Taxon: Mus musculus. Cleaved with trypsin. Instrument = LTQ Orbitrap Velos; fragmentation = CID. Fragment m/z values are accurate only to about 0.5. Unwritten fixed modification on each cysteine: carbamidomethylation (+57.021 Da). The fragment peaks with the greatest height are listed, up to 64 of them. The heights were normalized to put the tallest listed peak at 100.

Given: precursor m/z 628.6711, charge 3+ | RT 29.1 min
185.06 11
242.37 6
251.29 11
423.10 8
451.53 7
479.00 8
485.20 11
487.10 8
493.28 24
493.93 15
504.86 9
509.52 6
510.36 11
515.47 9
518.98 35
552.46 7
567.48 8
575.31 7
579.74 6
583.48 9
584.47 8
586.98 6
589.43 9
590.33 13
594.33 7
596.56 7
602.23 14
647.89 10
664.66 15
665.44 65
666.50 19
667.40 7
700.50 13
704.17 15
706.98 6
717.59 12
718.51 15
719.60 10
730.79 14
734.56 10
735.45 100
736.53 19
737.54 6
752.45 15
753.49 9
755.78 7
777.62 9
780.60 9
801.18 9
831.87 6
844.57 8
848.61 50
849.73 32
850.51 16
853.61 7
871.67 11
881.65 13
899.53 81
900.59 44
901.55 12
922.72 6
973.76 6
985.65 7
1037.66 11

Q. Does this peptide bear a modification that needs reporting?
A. Yes, as follows: a heavy SILAC label on R1 and a heavy SILAC label on R15.

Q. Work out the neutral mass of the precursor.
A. 1882.991 Da, where the mass equals 3 times (m/z − 1.00728).

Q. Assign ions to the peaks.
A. 185.06 is y1, 735.45 is y5, 848.61 is y6, 985.65 is y7, 493.28 is y7 2+, 665.44 is b6, 752.45 is b7, 899.53 is b8, 518.98 is b9 2+, 575.31 is b10 2+, 589.43 is y4-H2O, 590.33 is y4-NH3, 666.50 is b6 M+1, 736.53 is y5 M+1, 753.49 is b7 M+1, 849.73 is y6 M+1, 900.59 is b8 M+1

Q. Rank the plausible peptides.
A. {"R(+10)AQLADSFHLQQFFR(+10)": 0.99}

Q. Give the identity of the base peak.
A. Assignment for m/z 735.45: y5, i.e. the last 5 residues (QQFFR), charge 1+.

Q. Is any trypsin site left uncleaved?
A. The peptide contains none.